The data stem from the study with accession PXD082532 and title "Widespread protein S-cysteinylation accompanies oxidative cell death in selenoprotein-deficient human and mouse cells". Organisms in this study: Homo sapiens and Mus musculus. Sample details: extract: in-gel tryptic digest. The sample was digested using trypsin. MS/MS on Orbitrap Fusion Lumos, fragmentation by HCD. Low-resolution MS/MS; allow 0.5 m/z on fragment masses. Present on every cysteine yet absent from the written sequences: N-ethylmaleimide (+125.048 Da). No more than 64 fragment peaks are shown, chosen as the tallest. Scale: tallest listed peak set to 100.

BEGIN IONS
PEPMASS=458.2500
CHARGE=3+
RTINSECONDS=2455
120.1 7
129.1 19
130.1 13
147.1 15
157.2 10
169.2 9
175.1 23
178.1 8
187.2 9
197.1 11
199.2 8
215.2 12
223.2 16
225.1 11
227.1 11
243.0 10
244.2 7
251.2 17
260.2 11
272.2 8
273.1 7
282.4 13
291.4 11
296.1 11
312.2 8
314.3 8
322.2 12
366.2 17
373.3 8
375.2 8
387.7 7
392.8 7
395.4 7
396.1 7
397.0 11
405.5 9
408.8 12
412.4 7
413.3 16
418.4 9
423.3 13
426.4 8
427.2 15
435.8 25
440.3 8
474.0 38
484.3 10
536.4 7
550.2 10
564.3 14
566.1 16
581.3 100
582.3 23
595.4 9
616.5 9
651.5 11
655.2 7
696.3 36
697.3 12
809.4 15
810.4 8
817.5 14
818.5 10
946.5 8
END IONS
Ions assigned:
175.1	y1
215.2	a2
225.1	b2-H2O
291.4	y5(2+)
296.1	b3-H2O
312.2	y2
314.3	b3
387.7	b7-H2O(2+)
413.3	y3
427.2	b4
474.0	y8(2+)
484.3	y4
536.4	a5
564.3	b5
566.1	y10(2+)
581.3	y5
582.3	y5 isotope
616.5	y11(2+)
696.3	y6
697.3	y6 isotope
809.4	y7
810.4	y7 isotope
946.5	y8
Call: [+42.0106]-VTAIHIDPATHR
Est. probability: 0.85
PTMs: acetylation on the N-terminus
Theoretical neutral mass: 1371.7259 Da
Error: +1.7 ppm
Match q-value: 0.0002
Observed mass: 1371.728 Da
Order taken from the database: none